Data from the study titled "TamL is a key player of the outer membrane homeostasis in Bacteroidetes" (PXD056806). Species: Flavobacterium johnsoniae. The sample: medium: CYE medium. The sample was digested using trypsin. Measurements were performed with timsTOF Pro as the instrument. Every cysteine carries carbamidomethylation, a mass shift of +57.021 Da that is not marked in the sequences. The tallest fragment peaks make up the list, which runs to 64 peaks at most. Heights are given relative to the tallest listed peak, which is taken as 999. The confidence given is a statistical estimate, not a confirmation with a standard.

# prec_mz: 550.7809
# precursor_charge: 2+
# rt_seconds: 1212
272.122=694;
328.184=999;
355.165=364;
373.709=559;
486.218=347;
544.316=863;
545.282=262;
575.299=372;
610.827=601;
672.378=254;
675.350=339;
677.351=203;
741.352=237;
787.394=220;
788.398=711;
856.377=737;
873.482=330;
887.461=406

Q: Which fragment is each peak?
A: y5 = 544.316, y7 = 672.378, y8 = 787.394, b5 = 486.218, b8 = 741.352, y7-17^2+ = 328.184

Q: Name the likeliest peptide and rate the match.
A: DVVDGAPSNVK, secure, 99%

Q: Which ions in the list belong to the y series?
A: y5, y7 and y8.

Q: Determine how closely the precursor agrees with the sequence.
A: The error is -3.4 ppm relative to the theoretical m/z of 550.7828.

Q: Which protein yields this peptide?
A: Large ribosomal subunit protein bL12 (rplL, A5FIJ2), residues 88 to 98.

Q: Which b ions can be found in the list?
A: b5 and b8.